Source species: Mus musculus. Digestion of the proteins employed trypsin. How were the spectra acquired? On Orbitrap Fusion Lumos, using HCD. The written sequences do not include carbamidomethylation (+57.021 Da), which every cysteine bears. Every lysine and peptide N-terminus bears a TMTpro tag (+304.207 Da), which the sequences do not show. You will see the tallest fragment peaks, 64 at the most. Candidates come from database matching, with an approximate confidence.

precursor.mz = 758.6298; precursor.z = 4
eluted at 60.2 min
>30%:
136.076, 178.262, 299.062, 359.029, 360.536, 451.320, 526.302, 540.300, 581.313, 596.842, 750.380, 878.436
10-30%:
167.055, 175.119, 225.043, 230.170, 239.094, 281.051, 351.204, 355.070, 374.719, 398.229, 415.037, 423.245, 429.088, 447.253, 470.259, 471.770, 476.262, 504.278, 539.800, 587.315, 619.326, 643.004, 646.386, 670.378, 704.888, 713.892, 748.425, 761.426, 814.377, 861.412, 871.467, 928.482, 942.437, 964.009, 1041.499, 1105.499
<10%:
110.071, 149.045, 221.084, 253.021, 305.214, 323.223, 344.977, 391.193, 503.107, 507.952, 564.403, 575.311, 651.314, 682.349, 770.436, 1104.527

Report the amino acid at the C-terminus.
That is arginine (R).

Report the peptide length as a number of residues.
Peptide length = 23 residues.

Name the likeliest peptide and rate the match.
1. RSEAPPHIFSISDNAYQYM[Oxidation]LTDR (confidence 99%)

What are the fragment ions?
175.12 [y1] | 391.19 [y3] | 504.28 [y4] | 651.31 [y5] | 814.38 [y6] | 942.44 [y7] | 1105.50 [y8] | 748.43 [b4] | 374.72 [b4 2+] | 423.25 [b5 2+] | 471.77 [b6 2+] | 540.30 [b7 2+] | 360.54 [b7 3+] | 596.84 [b8 2+] | 398.23 [b8 3+] | 670.38 [b9 2+] | 447.25 [b9 3+] | 713.89 [b10 2+] | 476.26 [b10 3+] | 770.44 [b11 2+] | 871.47 [b13 2+] | 581.31 [b13 3+] | 928.48 [b14 2+] | 619.33 [b14 3+] | 964.01 [b15 2+] | 643.00 [b15 3+] | 587.32 [y5-CH4SO] | 750.38 [y6-CH4SO] | 878.44 [y7-CH4SO] | 1041.50 [y8-CH4SO] | 704.89 [b10-H2O 2+] | 761.43 [b11-H2O 2+] | 110.07 [H immonium] | 136.08 [Y immonium] | 305.21 [cleaved tag]

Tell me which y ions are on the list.
y1, y3, y4, y5, y6, y7 and y8.

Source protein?
Myosin-6 (Myh6, Q02566), residues 147 to 169; the same sequence is also encoded elsewhere (other genes: 1).

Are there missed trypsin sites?
Total missed: 1 (after R1).

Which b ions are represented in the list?
b4, b5, b6, b7, b8, b9, b10, b11, b13, b14 and b15.